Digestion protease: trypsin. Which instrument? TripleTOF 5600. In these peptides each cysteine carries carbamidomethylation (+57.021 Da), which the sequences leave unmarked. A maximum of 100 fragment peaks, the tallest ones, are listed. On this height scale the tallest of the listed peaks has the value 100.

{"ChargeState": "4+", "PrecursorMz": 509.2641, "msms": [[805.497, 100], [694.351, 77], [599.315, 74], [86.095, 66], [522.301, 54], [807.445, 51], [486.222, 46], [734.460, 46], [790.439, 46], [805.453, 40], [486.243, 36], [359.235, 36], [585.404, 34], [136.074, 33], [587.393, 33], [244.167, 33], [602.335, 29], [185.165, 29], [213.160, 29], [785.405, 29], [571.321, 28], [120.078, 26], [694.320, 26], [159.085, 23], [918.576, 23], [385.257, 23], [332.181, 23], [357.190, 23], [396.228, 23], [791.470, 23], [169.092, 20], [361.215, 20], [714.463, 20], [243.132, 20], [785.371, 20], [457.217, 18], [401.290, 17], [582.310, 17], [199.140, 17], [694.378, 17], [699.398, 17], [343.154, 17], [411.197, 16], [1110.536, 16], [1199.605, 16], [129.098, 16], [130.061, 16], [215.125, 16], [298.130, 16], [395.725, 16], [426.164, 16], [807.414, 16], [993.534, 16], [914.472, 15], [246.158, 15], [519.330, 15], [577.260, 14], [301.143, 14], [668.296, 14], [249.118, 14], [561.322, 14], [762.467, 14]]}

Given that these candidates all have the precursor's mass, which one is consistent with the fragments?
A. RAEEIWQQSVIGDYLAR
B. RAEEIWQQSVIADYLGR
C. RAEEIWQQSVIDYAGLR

(A)

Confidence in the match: very strong
Peak annotations: imm L/I (86.10); imm Y (136.07); y2 (246.16); b3 (357.19); y3 (359.24); b4 (486.22); y4 (522.30); a5 (571.32); b5 (599.32); y6 (694.35); b6 (785.41); y7 (807.45); y9 (993.53); b9-18 (1110.54)